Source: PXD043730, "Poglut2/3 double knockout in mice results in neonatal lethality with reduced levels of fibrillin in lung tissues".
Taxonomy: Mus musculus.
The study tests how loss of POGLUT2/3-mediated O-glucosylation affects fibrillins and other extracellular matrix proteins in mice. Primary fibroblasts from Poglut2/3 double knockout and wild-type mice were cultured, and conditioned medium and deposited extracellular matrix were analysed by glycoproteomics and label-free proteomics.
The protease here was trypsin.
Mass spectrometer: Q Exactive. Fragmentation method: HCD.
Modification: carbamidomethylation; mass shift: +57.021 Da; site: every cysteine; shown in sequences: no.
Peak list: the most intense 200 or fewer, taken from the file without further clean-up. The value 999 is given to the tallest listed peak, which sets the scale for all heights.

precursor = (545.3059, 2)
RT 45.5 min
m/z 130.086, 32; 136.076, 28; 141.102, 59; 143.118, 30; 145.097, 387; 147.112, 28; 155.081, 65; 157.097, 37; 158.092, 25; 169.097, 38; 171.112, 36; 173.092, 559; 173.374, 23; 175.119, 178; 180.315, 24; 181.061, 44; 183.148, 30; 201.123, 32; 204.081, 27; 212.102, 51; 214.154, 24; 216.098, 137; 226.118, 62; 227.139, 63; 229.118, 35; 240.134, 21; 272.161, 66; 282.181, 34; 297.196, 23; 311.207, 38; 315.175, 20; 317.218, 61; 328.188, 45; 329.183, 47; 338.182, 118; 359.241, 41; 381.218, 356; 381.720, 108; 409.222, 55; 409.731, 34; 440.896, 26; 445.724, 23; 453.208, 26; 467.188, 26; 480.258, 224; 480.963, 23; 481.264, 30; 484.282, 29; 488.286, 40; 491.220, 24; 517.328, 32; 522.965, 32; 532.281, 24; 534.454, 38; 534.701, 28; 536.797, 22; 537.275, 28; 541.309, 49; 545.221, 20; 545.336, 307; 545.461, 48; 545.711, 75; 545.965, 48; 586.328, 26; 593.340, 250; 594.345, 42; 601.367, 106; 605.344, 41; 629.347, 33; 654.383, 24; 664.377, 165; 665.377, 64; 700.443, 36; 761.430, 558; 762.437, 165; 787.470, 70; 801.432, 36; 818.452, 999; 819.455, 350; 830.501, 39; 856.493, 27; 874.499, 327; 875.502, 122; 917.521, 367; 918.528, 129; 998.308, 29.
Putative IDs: {"TAVGPALAAYR": 0.99}
Mods: none; Precursor mass error: -0.5 ppm; Share of listed intensity explained: 69%; Cleavages seen: 9 of 10; Protein: CCN family member 2 (Ccn2, P29268); Species: Mus musculus
Fragment assignments: 818.452 is y8 | 173.092 is b2 | 761.430 is y7 | 145.097 is a2 | 917.521 is y9 | 381.218 is y7²⁺ | 819.455 is y8 isotope | 593.340 is y5 | 480.258 is y4 | 175.119 is y1 | 664.377 is y6 | 762.437 is y7 isotope | 918.528 is y9 isotope | 338.182 is y2 | 381.720 is y7²⁺ isotope | 272.161 is b3 | 155.081 is b2-H2O | 665.377 is y6 isotope | 226.118 is int. GPA | 141.102 is int. PA-CO | 409.222 is y3 | 329.183 is b4 | 594.345 is y5 isotope | 169.097 is int. PA | 157.097 is int. VG | 801.432 is y8-NH3 | 171.112 is int. AV | 409.731 is y8²⁺ | 282.181 is int. PAL | 481.264 is y4 isotope | 143.118 is int. AV-CO | 136.076 is Y immonium | 158.092 is y1-NH3 | 536.797 is parent-NH3²⁺